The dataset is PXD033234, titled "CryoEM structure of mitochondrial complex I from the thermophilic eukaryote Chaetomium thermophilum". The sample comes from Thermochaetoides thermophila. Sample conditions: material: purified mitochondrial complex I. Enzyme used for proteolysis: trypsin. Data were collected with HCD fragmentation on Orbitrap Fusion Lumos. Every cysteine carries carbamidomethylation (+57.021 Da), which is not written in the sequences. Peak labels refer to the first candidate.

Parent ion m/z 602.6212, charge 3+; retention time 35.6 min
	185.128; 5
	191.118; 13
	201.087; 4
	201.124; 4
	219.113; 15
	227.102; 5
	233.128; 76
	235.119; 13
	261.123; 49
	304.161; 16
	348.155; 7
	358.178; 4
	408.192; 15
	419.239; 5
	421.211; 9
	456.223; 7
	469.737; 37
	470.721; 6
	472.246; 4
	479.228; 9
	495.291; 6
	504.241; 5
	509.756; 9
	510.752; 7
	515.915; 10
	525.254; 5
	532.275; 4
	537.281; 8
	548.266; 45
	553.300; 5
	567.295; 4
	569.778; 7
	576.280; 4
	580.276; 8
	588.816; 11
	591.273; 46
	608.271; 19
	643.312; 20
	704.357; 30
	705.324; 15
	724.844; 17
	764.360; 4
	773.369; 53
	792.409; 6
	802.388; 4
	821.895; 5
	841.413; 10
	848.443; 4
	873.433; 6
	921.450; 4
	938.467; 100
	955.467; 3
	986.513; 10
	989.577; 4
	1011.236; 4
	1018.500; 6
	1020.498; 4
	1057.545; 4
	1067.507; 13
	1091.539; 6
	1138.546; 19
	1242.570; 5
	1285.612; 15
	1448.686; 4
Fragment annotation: 304.161 = y2 +ER, 504.241 = y4 +AE, 591.273 = y5 +S, 704.357 = y6 +I, 841.413 = y7 +H, 421.211 = y7(2+), 938.467 = y8 +P, 469.737 = y8(2+), 1067.507 = y9 +E, 1138.546 = y10 +A, 569.778 = y10(2+), 1285.612 = y11 +F, 643.312 = y11(2+), 1448.686 = y12 +Y, 724.844 = y12(2+), 773.369 = y13(2+) +P, 515.915 = y13(3+), 821.895 = y14(2+) +P, 548.266 = y14(3+), 261.123 = b2 +YP, 358.178 = b3 +P, 921.450 = y8-NH3, 525.254 = y9-H2O(2+), 764.360 = y13-H2O(2+), 233.128 = a2, 191.118 = internal-FA-CO, 201.087 = internal-AE, 201.124 = internal-IS, 219.113 = internal-FA, 227.102 = internal-EP, 235.119 = internal-PH, 348.155 = internal-FAE, 408.192 = internal-PYF, 479.228 = internal-PYFA, 576.280 = internal-PPYFA, 608.271 = internal-PYFAE, 705.324 = internal-PPYFAE
Leading candidate: YPPYFAEPHISAEER [0.99]
PTMs: none
Theoretical neutral mass: 1804.8420 Da
Precursor error: -0.2 ppm
Cleavages seen: 12 of 14
Protein's organism: Chaetomium thermophilum
Precursor neutral mass: 1804.842 Da
Order not fixed by the main ion series: A12-E13, E14-R15